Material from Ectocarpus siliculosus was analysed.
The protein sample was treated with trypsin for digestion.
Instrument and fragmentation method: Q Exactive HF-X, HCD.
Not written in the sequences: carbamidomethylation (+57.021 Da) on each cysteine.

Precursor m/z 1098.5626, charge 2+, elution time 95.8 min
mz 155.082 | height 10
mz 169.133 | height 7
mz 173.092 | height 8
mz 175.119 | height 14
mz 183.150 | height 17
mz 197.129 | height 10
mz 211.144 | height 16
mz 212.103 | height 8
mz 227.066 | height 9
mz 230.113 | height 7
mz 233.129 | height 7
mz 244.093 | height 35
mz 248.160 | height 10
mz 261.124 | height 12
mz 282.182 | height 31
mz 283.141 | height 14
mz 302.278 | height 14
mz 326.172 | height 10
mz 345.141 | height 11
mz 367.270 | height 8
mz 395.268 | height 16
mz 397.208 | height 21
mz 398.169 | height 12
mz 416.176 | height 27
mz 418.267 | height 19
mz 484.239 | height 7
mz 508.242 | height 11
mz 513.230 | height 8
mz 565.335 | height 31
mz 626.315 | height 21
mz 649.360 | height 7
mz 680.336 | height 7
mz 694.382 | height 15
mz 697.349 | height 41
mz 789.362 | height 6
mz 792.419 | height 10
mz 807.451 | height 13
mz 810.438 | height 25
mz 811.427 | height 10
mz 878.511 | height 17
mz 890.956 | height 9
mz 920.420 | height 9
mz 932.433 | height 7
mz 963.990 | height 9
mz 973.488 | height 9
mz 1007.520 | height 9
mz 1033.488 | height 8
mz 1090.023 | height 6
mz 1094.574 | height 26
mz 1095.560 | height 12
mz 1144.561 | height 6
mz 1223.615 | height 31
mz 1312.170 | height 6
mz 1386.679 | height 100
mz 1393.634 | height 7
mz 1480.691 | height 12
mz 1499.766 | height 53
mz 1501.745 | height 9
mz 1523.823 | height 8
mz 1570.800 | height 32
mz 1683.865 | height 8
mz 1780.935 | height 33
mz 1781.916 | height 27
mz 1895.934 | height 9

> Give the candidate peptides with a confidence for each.
ATQDPLAIYESEALEFGITK
ID confidence: 0.99
Lower-ranked matches: none close

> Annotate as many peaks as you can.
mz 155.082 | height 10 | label b2-H2O
mz 169.133 | height 7 | label ?
mz 173.092 | height 8 | label b2
mz 175.119 | height 14 | label ?
mz 183.150 | height 17 | label internal PL-CO
mz 197.129 | height 10 | label ?
mz 211.144 | height 16 | label internal PL
mz 212.103 | height 8 | label internal TQ-H2O
mz 227.066 | height 9 | label ?
mz 230.113 | height 7 | label internal TQ
mz 233.129 | height 7 | label ?
mz 244.093 | height 35 | label internal QD
mz 248.160 | height 10 | label y2
mz 261.124 | height 12 | label ?
mz 282.182 | height 31 | label internal PLA
mz 283.141 | height 14 | label b3-H2O
mz 302.278 | height 14 | label ?
mz 326.172 | height 10 | label internal DPL
mz 345.141 | height 11 | label internal TQD
mz 367.270 | height 8 | label ?
mz 395.268 | height 16 | label internal PLAI
mz 397.208 | height 21 | label internal DPLA
mz 398.169 | height 12 | label b4-H2O
mz 416.176 | height 27 | label b4
mz 418.267 | height 19 | label y4
mz 484.239 | height 7 | label ?
mz 508.242 | height 11 | label ?
mz 513.230 | height 8 | label b5
mz 565.335 | height 31 | label y5
mz 626.315 | height 21 | label b6
mz 649.360 | height 7 | label ?
mz 680.336 | height 7 | label ?
mz 694.382 | height 15 | label y6
mz 697.349 | height 41 | label b7
mz 789.362 | height 6 | label ?
mz 792.419 | height 10 | label b8-H2O
mz 807.451 | height 13 | label y7
mz 810.438 | height 25 | label b8
mz 811.427 | height 10 | label ?
mz 878.511 | height 17 | label ?
mz 890.956 | height 9 | label ?
mz 920.420 | height 9 | label ?
mz 932.433 | height 7 | label ?
mz 963.990 | height 9 | label ?
mz 973.488 | height 9 | label b9
mz 1007.520 | height 9 | label ?
mz 1033.488 | height 8 | label ?
mz 1090.023 | height 6 | label ?
mz 1094.574 | height 26 | label y10
mz 1095.560 | height 12 | label ?
mz 1144.561 | height 6 | label ?
mz 1223.615 | height 31 | label y11
mz 1312.170 | height 6 | label ?
mz 1386.679 | height 100 | label y12
mz 1393.634 | height 7 | label ?
mz 1480.691 | height 12 | label ?
mz 1499.766 | height 53 | label y13
mz 1501.745 | height 9 | label ?
mz 1523.823 | height 8 | label ?
mz 1570.800 | height 32 | label y14
mz 1683.865 | height 8 | label y15
mz 1780.935 | height 33 | label y16
mz 1781.916 | height 27 | label ?
mz 1895.934 | height 9 | label ?

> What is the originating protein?
Pyruvate dehydrogenase (PDH, D8LEK3), residues 371 to 390.

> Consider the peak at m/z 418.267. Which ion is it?
For m/z 418.267, the assignment is y4: the last 4 residues (GITK), charge 1+.